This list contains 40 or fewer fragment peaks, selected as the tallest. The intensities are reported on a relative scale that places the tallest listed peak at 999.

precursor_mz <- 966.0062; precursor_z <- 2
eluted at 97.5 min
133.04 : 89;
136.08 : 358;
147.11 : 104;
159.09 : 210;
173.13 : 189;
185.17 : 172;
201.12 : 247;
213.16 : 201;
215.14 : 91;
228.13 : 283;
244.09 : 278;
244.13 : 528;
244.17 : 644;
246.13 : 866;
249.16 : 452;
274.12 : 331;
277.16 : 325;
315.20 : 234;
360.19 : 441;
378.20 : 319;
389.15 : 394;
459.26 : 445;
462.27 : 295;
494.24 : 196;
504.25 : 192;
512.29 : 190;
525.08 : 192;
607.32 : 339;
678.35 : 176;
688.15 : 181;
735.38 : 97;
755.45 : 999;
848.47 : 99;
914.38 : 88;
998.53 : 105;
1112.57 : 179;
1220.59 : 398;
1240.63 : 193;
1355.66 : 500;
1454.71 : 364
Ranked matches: {"YITVVDQNDQPPVFAPK": "99%"}
Modified residues: none; Calculated mass: 1929.9836 Da; Precursor error: +7.4 ppm; Explained intensity: 58%; Cleavages seen: 12 of 16; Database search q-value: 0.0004; Measured neutral mass: 1929.998 Da; Residues the ladder does not order: Y1-I2, D9-Q10, P11-V13
Annotated peaks:
133.04 : 89 none;
136.08 : 358 immonium Y;
147.11 : 104 y1;
159.09 : 210 none;
173.13 : 189 int TV-CO;
185.17 : 172 none;
201.12 : 247 int TV;
213.16 : 201 none;
215.14 : 91 int IT;
228.13 : 283 none;
244.09 : 278 int DQ;
244.13 : 528 none;
244.17 : 644 y2;
246.13 : 866 none;
249.16 : 452 a2;
274.12 : 331 none;
277.16 : 325 b2;
315.20 : 234 y3;
360.19 : 441 b3-H2O;
378.20 : 319 b3;
389.15 : 394 none;
459.26 : 445 b4-H2O;
462.27 : 295 y4;
494.24 : 196 none;
504.25 : 192 none;
512.29 : 190 int PPVFA;
525.08 : 192 none;
607.32 : 339 none;
678.35 : 176 none;
688.15 : 181 none;
735.38 : 97 none;
755.45 : 999 y7;
848.47 : 99 none;
914.38 : 88 none;
998.53 : 105 y9;
1112.57 : 179 y10;
1220.59 : 398 none;
1240.63 : 193 y11;
1355.66 : 500 y12;
1454.71 : 364 y13

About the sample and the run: The sample was prepared from Nematostella vectensis. Recorded for this sample: material: whole polyps (3 females pooled); strain: North Carolina population; treatment: control (20 °C, normal conditions). Digestion enzyme: trypsin. Instrument: Q Exactive, HCD.